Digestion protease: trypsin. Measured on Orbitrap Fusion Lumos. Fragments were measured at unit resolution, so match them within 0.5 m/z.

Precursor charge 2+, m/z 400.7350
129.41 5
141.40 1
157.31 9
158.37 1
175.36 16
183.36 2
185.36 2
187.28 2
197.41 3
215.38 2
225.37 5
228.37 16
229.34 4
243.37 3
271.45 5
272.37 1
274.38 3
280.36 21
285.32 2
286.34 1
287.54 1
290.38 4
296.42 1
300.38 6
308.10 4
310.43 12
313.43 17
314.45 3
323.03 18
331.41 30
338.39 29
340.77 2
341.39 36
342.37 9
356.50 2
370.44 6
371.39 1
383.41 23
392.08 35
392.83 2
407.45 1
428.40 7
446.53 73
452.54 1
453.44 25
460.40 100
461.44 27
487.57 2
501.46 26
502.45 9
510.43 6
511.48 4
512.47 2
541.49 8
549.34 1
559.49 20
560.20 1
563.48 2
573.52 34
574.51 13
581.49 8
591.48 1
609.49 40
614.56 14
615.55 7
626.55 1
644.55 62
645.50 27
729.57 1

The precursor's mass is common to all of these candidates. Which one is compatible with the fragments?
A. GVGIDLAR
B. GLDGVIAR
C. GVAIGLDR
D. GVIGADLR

Candidate C.

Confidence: very likely
Explained peaks: 129.41 = a2, 157.31 = b2 or y1-H2O, 175.36 = y1, 228.37 = b3, 290.38 = y2, 313.43 = a4, 323.03 = y6++, 341.39 = b4, 370.44 = a5, 392.08 = precursor-H2O++, 460.40 = y4, 461.44 = y4 iso1, 511.48 = b6, 512.47 = b6 iso1, 573.52 = y5, 574.51 = y5 iso1, 644.55 = y6, 645.50 = y6 iso1